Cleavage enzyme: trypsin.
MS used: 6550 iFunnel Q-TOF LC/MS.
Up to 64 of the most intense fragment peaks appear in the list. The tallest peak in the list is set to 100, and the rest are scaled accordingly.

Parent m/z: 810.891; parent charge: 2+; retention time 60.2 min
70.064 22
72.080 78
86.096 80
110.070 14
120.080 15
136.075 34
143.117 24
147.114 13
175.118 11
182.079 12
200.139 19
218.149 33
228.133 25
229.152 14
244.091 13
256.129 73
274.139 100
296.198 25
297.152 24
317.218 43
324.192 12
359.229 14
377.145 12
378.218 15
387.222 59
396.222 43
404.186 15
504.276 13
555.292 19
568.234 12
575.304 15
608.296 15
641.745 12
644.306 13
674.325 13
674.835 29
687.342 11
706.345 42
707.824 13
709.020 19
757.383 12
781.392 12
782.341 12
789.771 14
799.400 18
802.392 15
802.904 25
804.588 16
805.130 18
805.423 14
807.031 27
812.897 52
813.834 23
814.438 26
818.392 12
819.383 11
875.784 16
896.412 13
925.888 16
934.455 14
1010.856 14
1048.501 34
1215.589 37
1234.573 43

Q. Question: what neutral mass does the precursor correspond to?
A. 1619.767 Da = 2 × (m/z − 1.00728).

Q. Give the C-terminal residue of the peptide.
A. It is lysine (K).

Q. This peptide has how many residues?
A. 14 residues in total.

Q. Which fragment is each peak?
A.
b(3)+	274.139
L/I immonium	86.096
V immonium	72.080
b(3)-H2O+	256.129
b(4)+	387.222
y(3)+	317.218
y(10)+	1234.573
y(6)+	706.345
y(9)+	1048.501
y(2)+	218.149
y(2)-H2O+	200.139
b(5)-H2O+	555.292
y(5)+	575.304
precursor-NH3++	802.392
y(8)+	934.455
a(4)+	359.229
y(7)+	805.423
y(1)+	147.114
y(11)++	674.325
internal NE	244.091
b(6)+	687.342

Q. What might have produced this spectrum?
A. SSVLWNEVMEEVAK
Confidence: fairly high, 90%

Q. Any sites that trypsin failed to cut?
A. Missed sites: 0.

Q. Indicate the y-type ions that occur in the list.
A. y1, y2, y3, y5, y6, y7, y8, y9, y10 and y11.

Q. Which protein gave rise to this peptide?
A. 3-isopropylmalate dehydrogenase (leuB, G4SYK4), residues 202 to 215.

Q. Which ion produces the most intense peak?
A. What appears at m/z 274.139 is b(3)+, namely the first 3 residues (SSV), charge 1+.